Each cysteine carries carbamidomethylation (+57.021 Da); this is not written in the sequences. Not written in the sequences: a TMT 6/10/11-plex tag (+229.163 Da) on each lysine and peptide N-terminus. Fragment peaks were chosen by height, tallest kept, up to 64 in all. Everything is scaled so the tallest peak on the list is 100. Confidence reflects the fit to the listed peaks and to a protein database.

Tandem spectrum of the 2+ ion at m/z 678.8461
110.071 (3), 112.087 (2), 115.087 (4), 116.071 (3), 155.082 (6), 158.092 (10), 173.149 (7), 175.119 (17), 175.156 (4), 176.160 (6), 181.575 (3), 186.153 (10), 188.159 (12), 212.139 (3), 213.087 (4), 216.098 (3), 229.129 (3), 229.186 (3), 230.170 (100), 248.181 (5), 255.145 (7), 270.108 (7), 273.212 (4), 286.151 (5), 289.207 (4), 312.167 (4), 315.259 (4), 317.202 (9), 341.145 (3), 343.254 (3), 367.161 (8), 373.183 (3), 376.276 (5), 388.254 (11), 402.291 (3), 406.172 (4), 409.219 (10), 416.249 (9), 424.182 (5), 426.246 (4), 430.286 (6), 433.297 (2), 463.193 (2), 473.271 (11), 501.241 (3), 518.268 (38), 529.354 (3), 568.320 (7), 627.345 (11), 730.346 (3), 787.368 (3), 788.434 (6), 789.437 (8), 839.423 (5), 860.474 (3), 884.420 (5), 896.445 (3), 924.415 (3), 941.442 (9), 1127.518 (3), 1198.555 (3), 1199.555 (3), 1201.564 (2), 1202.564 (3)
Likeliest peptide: WGPGPDGASGAR [99%]
Molecular formula: C56[13C]4H90N17[15N]O18; Monoisotopic mass: 1355.6785 Da; Precursor error: -0.6 ppm; Explained intensity: 60%; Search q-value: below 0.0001; Protein match: Immunoglobulin superfamily containing leucine-rich repeat protein 2 (Islr2, Q5RKR3); Precursor neutral mass: 1355.678 Da; Order not shown by the fragments: P5-D6, A8-A11
Fragment assignments:
whole tag	230.170
y6	518.268
y1	175.119
b2	473.271
a1	388.254
b4	627.345
y1-NH3	158.092
b1	416.249
y11	941.442
int PGPD	367.161
int GPD	270.108
b6	839.423
y3-NH3	286.151
y10	884.420
int PGPDG	424.182
y11-NH3	924.415
y4-NH3	373.183
y9	787.368
int GAS	216.098
b7	896.445
y2-NH3	229.129
y6-NH3	501.241
int PDGA	341.145
y8	730.346
immonium R-NH3	112.087

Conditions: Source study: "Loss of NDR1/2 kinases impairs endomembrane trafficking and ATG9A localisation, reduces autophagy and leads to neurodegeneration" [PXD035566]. Sample from Mus musculus. Sample details: strain: C57BL/6J background; material: hippocampus; time: postnatal day 20; extract: total proteome (phospho-enrichment flow-through), high-pH reversed-phase fraction; tmt mix: 5 control and 5 Ndr1/2 double knockout hippocampi; fraction: high-pH fraction 4. Enzyme used for proteolysis: trypsin. The fragmentation method was HCD, and the measurements were made on Orbitrap Eclipse.